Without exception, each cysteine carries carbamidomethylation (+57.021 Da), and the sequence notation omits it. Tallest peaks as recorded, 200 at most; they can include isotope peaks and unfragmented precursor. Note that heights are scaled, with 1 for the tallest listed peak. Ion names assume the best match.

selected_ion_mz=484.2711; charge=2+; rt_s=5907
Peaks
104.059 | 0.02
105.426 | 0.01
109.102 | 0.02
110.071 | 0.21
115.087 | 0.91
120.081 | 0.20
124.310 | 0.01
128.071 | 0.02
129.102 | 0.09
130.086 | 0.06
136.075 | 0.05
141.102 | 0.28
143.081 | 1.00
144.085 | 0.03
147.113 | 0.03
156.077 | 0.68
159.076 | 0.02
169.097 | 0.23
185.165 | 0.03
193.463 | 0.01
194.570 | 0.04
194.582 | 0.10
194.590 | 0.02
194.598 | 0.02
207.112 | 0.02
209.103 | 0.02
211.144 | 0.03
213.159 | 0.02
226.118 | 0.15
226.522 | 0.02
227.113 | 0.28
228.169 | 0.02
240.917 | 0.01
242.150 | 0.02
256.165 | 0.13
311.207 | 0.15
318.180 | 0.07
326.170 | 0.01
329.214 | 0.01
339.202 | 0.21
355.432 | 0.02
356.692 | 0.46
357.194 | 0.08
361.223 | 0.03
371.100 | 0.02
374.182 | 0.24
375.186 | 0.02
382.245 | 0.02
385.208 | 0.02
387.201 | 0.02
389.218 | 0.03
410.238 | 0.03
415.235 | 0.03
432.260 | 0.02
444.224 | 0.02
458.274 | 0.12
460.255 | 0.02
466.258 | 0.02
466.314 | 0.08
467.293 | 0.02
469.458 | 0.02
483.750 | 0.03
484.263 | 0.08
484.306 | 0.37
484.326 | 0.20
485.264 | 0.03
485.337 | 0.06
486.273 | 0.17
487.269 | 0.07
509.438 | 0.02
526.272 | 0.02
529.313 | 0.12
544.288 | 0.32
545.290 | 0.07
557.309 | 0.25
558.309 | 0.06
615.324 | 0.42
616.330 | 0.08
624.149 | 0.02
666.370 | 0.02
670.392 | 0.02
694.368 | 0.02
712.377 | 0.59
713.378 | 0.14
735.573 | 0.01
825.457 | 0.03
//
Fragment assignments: b1+ 143.081, a1+ 115.087, y1+ 156.077, y7+ 712.377, y7++ 356.692, y6+ 615.324, y5+ 544.288, PA-CO internal 141.102, y2+ 227.113, PAGLFA internal 557.309, y3+ 374.182, PA internal 169.097, H immonium 110.071, LPAG internal 339.202, F immonium 120.081, PAGLF internal 486.273, PAG internal 226.118, y7+ isotope 713.378, b2+ 256.165, y6+ isotope 616.330, y7++ isotope 357.194, y4+ 487.269, y5+ isotope 545.290, GLF internal 318.180, PAGLFA internal isotope 558.309, LP internal 211.144, AGLF internal 389.218, y8+ 825.457, b1+ isotope 144.085, y2-H2O+ 209.103, AGL internal 242.150, y3+ isotope 375.186, a2+ 228.169
Peptide: [+43.0058]-VLPAGLFAH 99%
Molecular formula: C46H70N12O11 | Calculated monoisotopic mass: 966.5287 Da | Precursor error: -1.1 ppm | Share of listed intensity explained: 76% | From protein: Carboxypeptidase N subunit 2 (CPN2, P22792) | Position in protein: 279-287 | Precursor neutral mass: 966.528 Da | Residues whose order the peaks leave open: none

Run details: The sample comes from Homo sapiens. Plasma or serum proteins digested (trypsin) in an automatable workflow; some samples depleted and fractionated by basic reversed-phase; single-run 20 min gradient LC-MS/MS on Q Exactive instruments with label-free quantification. Fragmentation mode: HCD.